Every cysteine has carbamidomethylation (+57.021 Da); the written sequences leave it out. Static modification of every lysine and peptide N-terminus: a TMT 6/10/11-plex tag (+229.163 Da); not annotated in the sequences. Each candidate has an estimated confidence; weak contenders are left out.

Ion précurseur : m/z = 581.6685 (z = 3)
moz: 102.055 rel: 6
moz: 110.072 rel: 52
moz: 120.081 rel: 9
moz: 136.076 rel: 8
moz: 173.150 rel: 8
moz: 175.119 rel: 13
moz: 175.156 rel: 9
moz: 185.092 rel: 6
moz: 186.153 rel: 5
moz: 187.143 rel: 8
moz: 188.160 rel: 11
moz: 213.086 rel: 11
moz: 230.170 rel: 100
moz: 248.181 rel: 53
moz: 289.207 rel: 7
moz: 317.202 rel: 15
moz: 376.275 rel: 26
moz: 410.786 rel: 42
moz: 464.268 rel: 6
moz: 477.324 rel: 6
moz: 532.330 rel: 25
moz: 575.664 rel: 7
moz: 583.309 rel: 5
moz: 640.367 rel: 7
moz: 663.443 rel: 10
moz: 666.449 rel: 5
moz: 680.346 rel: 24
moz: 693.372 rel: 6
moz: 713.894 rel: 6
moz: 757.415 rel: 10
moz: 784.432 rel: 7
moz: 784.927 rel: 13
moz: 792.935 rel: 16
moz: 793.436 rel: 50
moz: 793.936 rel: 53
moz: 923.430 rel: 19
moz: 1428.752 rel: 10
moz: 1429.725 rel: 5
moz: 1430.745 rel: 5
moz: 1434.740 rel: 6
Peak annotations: y1 at 376.275; y3++ at 410.786; y5++ at 532.330; y7++ at 640.367; y8++ at 713.894; b1 at 317.202; b2 at 464.268; b4 at 680.346; b6 at 923.430; a1 at 289.207; precursor-H2O+++ at 575.664; imm. F at 120.081; cleaved tag at 230.170
What it could be:
#1 SFTDQDSKK (99%)
Formula: C68[13C]12H130N15[15N]3O24 | Calculated mass: 1741.9819 Da | Mass error: +1.0 ppm | Share of listed intensity explained: 42% | Precursor neutral mass: 1741.984 Da | Termini: one end was not made by the enzyme | Stretches of unproven order: T3-D4, Q5-D6, S7-K8

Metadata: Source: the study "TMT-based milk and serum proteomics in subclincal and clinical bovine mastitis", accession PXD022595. Biological source: Bos taurus. Sample details: material: serum. The proteins had been digested by trypsin. The experiment used Q Exactive as its mass spectrometer.